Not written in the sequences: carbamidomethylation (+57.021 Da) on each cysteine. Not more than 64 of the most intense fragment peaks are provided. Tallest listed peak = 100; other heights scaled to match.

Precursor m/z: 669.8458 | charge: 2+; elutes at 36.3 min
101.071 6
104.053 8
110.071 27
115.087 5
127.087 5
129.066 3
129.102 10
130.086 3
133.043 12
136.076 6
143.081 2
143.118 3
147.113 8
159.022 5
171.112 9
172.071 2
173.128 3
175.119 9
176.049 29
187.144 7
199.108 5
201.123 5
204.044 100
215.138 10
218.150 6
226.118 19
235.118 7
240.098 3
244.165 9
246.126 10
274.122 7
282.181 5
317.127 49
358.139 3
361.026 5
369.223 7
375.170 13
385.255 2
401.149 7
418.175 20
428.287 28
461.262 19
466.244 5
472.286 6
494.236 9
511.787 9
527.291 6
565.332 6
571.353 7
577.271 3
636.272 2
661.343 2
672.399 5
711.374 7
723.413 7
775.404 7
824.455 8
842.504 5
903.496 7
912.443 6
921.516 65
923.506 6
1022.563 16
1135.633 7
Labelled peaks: 147.113: y1+ +K | 218.150: y2+ +A | 428.287: y4+ +PL | 723.413: y7+ +GTH | 824.455: y8+ +T | 921.516: y9+ +P | 461.262: y9++ | 1022.563: y10+ +T | 511.787: y10++ | 204.044: b1+ +[+43.0058]-C | 317.127: b2+ +I | 418.175: b3+ +T | 129.102: y1-H2O+ | 130.086: y1-NH3+ | 201.123: y2-NH3+ | 903.496: y9-H2O+ | 176.049: a1+ | 171.112: internal TP-CO | 187.144: internal IT-CO | 199.108: internal TP | 215.138: internal IT | 235.118: internal HP | 282.181: internal PLA | 494.236: internal PTGTH | 110.071: H immonium | 133.043: C(cam) immonium
What it could be:
1. [+43.0058]-CITPTGTHPLAK | 0.99
Formula: C57H95N17O18S | Error: +0.7 ppm | Intensity explained: 68% | Cleavages seen: 8 of 11 | Protein: Progranulin (GRN, P28799) | Observed mass: 1337.677 Da | Order taken from the database: G6-H8, P9-L10

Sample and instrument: Source species: Homo sapiens. Enzyme: trypsin. Peptide fragmentation: HCD.